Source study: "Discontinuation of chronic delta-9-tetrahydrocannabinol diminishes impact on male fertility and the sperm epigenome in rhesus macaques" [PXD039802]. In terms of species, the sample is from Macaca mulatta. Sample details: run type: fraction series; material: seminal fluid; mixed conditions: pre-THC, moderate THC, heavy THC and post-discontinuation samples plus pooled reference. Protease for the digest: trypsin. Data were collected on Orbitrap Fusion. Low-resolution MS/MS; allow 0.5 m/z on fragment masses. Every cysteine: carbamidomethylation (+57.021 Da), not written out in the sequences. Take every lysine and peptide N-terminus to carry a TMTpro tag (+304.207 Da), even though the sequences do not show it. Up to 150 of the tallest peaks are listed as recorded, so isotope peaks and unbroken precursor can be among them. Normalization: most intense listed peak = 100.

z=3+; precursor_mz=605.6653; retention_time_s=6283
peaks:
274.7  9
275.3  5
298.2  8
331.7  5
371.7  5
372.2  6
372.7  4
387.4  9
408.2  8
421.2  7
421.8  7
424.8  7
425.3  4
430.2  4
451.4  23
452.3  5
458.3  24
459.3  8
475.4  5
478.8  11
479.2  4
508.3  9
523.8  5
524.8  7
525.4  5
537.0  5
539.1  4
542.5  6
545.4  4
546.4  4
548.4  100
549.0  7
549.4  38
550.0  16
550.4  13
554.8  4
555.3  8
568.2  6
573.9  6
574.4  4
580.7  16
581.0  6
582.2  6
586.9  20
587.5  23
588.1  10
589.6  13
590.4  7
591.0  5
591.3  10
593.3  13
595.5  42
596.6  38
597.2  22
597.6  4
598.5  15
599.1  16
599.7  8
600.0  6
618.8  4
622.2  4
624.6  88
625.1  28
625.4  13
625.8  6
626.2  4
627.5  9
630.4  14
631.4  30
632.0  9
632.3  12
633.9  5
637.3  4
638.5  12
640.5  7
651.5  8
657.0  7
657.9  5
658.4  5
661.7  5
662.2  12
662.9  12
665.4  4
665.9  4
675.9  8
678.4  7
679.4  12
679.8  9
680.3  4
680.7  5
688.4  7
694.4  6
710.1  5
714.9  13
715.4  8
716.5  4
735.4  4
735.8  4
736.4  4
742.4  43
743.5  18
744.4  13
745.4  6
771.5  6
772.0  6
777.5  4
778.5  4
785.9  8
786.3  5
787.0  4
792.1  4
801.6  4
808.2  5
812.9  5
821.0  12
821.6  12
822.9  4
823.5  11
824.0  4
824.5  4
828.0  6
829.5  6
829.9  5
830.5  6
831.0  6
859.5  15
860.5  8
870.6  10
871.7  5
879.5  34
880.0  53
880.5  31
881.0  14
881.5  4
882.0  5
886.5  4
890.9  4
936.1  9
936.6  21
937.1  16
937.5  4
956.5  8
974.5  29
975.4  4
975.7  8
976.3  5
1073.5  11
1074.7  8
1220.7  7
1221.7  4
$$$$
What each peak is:
  742.4 y6
  595.5 y5
  631.4 b2
  974.5 b5
  458.3 y4
  743.5 y6 M+1
  859.5 b4
  593.3 y10(2+)
  714.9 b9(2+)
  679.4 b8(2+)
  821.0 b11(2+)
  1073.5 b6
  478.8 y8(2+)
  387.4 y3
  1074.7 b6 M+1
  860.5 b4 M+1
  459.3 y4 M+1
  1220.7 b7
  975.4 b5 M+1
  1221.7 b7 M+1
Assignment: YYIDDVFHALVR
Confidence: firm
Formula: C80[13C]7H128N18[15N]2O22; Monoisotopic mass: 1813.9688 Da; Mass error: +2.9 ppm; Matched intensity: 20%; Bonds covered: 8 of 11; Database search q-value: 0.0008; Precursor neutral mass: 1813.974 Da